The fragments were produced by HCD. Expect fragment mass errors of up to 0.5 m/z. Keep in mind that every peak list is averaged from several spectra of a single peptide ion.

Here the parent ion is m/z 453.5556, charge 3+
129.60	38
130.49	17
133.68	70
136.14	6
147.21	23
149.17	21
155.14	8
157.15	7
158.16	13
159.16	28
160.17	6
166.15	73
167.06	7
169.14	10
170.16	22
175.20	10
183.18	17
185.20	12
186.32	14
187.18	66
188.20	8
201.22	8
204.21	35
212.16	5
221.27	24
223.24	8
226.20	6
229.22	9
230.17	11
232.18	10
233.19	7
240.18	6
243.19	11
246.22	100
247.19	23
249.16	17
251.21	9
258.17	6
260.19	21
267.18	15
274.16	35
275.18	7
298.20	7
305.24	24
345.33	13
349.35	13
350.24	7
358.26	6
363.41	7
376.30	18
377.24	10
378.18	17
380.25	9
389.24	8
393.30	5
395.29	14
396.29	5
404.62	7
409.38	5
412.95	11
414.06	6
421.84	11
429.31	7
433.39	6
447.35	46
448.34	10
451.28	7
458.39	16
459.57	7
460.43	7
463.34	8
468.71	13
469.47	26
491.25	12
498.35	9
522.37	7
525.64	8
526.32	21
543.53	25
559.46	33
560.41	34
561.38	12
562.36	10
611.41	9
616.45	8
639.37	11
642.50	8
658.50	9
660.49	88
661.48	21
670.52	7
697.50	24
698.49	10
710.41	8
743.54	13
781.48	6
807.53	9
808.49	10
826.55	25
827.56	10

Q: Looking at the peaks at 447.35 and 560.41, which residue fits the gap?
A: The gap equals 113.06 and corresponds to leucine or isoleucine (L/I), which has a residue mass of 113.08.

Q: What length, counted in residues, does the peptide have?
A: The peptide has 12 residues.

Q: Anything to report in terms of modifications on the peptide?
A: Nope.

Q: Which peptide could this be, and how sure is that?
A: SWMQEHIAATGK, 99%

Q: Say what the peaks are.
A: 147.21 (y1), 204.21 (y2), 305.24 (y3), 376.30 (y4), 447.35 (y5), 560.41 (y6), 697.50 (y7), 349.35 (y7^2), 826.55 (y8), 543.53 (y10^2), 274.16 (b2), 187.18 (y2-17), 358.26 (y4-18), 429.31 (y5-18), 246.22 (a2), 159.16 (W immonium), 448.34 (y5 13C), 561.38 (y6 13C), 698.49 (y7 13C), 827.56 (y8 13C)

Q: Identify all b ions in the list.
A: b2.

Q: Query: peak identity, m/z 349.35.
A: Ion: y7^2. m/z: 349.35. Corresponds to the last 7 residues (HIAATGK), charge 2+.